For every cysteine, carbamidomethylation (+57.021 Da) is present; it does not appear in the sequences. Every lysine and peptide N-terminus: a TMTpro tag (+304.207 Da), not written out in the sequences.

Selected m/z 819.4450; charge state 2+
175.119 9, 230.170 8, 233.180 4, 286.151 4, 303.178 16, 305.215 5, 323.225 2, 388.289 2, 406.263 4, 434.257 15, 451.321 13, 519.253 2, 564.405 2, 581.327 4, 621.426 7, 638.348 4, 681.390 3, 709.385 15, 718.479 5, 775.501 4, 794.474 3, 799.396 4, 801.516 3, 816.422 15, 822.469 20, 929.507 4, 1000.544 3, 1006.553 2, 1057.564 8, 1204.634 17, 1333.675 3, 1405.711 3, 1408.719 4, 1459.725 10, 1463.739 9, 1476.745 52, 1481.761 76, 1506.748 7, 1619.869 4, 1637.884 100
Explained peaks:
mz,ion
175.119,y1 +R
303.178,y2 +Q
519.253,y4 +SE
816.422,y7 +PSI
929.507,y8 +L
1000.544,y9 +A
1057.564,y10 +G
1204.634,y11 +F
434.257,b1 +E
581.327,b2 +F
638.348,b3 +G
709.385,b4 +A
822.469,b5 +L
1006.553,b7 +PS
286.151,y2-NH3
799.396,y7-NH3
406.263,a1
681.390,a4
794.474,a5
1637.884,precursor
305.215,whole tag
Peptide: EFGALPSISEQR
How sure: firm, 99%
Mods: only the fixed ones | Theoretical neutral mass: 1636.8745 Da | Matched intensity: 54% | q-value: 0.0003 | Protein's organism: Python bivittatus

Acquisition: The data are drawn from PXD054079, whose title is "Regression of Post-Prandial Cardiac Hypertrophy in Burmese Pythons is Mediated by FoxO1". The analysed material came from Python bivittatus. Experimental condition: material: heart ventricle tissue; mixed: pooled feeding timepoints (TMT multiplex). Protein cleavage by trypsin. The mass spectrometer was Q Exactive HF-X. The peak lists were processed by MaxQuant, which moves fragments of known charge to their 1+ m/z.